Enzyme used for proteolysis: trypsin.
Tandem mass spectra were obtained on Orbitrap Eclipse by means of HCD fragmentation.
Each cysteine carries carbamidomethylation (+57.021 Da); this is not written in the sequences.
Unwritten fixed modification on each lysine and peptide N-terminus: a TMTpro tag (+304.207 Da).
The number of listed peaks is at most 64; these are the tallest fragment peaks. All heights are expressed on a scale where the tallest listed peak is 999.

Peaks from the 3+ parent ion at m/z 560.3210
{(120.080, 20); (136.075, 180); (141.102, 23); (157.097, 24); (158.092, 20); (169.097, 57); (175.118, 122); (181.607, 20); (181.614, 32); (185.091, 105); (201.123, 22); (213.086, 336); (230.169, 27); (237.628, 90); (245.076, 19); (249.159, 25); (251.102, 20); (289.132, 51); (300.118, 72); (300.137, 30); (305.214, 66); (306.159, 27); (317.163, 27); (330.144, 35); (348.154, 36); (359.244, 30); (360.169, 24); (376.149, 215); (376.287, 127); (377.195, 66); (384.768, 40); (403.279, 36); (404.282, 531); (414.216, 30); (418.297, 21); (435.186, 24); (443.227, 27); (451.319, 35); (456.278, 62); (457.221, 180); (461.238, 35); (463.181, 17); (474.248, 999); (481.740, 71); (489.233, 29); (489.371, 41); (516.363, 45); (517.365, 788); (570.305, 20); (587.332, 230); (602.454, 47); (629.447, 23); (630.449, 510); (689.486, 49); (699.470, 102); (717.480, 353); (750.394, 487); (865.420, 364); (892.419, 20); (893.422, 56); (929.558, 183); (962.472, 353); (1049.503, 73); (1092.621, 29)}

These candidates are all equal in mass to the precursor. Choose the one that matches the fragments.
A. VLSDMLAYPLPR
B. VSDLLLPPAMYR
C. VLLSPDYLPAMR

C, peptide VLLSPDYLPAMR. Matches among the b and y ions: 3 for A, 2 for B and 17 for C.

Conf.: 0.99
Fragment matches:
  175.118 y1
  306.159 y2
  377.195 y3
  474.248 y4
  237.628 y4++
  587.332 y5
  750.394 y6
  865.420 y7
  962.472 y8
  481.740 y8++
  1049.503 y9
  404.282 b1
  517.365 b2
  630.449 b3
  717.480 b4
  929.558 b6
  1092.621 b7
  158.092 y1-NH3
  289.132 y2-NH3
  360.169 y3-NH3
  457.221 y4-NH3
  570.305 y5-NH3
  699.470 b4-H2O
  376.287 a1
  489.371 a2
  602.454 a3
  689.486 a4
  141.102 PA-CO internal
  157.097 SP-CO internal
  169.097 PA internal
  185.091 SP internal
  201.123 LS internal
  213.086 PD internal
  300.118 SPD internal
  300.137 PAM internal
  376.149 PDY internal
  463.181 SPDY internal
  489.233 PDYL internal
  136.075 imm Y
  305.214 cleaved tag